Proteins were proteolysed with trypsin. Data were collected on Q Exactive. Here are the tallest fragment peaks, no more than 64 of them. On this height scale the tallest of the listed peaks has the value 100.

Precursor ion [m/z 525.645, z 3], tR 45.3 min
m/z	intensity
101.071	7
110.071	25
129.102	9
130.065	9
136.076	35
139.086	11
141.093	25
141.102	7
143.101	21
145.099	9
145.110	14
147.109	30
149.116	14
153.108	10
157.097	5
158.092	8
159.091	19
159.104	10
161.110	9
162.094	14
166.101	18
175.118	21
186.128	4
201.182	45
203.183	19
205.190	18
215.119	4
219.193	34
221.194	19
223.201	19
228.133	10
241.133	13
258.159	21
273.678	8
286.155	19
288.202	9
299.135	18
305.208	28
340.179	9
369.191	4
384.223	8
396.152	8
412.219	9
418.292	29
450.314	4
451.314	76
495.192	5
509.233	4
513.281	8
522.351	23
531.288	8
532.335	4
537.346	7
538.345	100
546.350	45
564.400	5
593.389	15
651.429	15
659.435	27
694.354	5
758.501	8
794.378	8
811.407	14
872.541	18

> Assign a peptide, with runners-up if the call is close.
{"WVINPSGGLISK[iTRAQ8plex]": "99%"}

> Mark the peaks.
538.345 is y_2, 451.314 is y_1, 258.159 is a_2, 286.155 is b_2, 159.091 is imm. W, 299.135 is internal-NPS, 651.429 is y_3, 811.407 is b_8, 228.133 is internal-GGL, 412.219 is internal-INPS, 794.378 is b_8-NH3, 513.281 is b_4

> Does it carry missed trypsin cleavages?
No, none.

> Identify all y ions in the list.
y1, y2 and y3.

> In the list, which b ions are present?
b2, b4 and b8.

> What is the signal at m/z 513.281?
The peak at m/z 513.281 belongs to b_4, i.e. the first 4 residues (WVIN), charge 1+.